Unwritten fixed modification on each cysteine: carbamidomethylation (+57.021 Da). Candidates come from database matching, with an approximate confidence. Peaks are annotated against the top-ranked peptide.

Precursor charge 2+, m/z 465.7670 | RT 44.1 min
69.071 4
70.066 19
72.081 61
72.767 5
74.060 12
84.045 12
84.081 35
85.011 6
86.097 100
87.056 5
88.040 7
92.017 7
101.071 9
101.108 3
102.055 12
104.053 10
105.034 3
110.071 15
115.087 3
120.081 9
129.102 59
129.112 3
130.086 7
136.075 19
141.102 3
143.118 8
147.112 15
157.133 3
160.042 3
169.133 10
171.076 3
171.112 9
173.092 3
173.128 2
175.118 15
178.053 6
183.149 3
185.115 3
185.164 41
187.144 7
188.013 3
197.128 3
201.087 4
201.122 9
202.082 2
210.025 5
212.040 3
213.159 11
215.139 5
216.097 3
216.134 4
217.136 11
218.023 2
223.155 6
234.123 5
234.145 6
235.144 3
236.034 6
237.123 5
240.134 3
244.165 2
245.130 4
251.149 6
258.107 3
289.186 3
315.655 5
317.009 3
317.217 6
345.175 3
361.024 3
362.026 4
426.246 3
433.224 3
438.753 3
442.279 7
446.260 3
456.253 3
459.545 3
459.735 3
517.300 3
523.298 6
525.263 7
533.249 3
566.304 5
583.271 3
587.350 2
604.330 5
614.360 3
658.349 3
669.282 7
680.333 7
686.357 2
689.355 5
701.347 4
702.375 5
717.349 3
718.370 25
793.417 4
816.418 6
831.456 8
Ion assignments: 147.112 -> y1, 317.217 -> y3, 446.260 -> y4, 517.300 -> y5, 604.330 -> y6, 718.370 -> y7, 831.456 -> y8, 213.159 -> b2, 129.102 -> y1-H2O, 130.086 -> y1-NH3, 701.347 -> y7-NH3, 185.164 -> a2, 258.107 -> int(AEG), 72.081 -> immonium V, 84.045 -> immonium E-H2O, 84.081 -> immonium K-NH3, 86.097 -> immonium L/I, 87.056 -> immonium N, 101.108 -> immonium K, 102.055 -> immonium E
Potential peptides: {"VLNSAEGLK": "99%"}
Mass error: +1.3 ppm
Bond coverage: 7 of 8
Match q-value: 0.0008
Protein match: Coilin (coil, A1Z7A8)
Residues: 66-74
Stretches of unproven order: G7-L8

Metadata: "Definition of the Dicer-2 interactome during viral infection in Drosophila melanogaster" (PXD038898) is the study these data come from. Taxonomy: Drosophila melanogaster. The sample: material: whole adult flies; extract: anti-GFP immunoprecipitate. Protease used: trypsin. What were the spectra measured on? Q Exactive.